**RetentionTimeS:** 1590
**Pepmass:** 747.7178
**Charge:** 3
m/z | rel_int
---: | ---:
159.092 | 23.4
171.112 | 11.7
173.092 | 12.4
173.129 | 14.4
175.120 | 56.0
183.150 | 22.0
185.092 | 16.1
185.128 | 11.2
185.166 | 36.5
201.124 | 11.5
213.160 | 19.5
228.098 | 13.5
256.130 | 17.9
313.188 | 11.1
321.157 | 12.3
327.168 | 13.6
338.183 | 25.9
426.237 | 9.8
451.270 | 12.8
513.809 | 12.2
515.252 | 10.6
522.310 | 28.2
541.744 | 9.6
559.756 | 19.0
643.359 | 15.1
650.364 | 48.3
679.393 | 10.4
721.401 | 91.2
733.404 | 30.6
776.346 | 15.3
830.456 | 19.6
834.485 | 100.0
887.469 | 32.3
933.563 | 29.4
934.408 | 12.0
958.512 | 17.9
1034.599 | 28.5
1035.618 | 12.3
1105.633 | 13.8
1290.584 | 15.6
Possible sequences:
#1 KTSDTAGDGTTTATVLAQAIYR - near certain, 99%
PTMs: none
Molecular formula: C94H157N27O36
Theoretical neutral mass: 2240.1285 Da
Mass error: +1.4 ppm
Backbone bonds with an ion: 13 of 21
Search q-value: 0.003
Source protein: Chaperonin GroEL (groEL, A0A0K2G9S5)
Protein positions: 79-100
Taxon: Nitrospira moscoviensis
Precursor neutral mass: 2240.132 Da
Annotated peaks: 834.485 y7 | 721.401 y6 | 175.120 y1 | 650.364 y5 | 185.166 int(VL-CO) | 733.404 y14++ | 933.563 y8 | 1034.599 y9 | 522.310 y4 | 338.183 y2 | 159.092 b3++ | 213.160 int(VL) | 559.756 b12-H2O++ | 1290.584 b14-H2O | 776.346 b8 | 173.129 int(TV-CO) | 1105.633 y10 | 451.270 y3 | 173.092 int(TA) | 321.157 y2-NH3 | 934.408 b10 | 201.124 int(TV) | 185.128 int(LA) | 313.188 int(LAQ) | 515.252 b5-H2O

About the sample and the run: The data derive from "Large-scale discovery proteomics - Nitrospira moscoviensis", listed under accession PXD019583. Organism(s): Nitrospira moscoviensis. Sample details: strain: M-1; genome: NZ_CP011801.1; material: cells; medium: NOB mineral salts medium with nitrite; setting: membrane bioreactor, steady state; extract: membrane protein fraction (DDM solubilised). Digestion of the proteins employed trypsin. What were the spectra measured on? Q Exactive.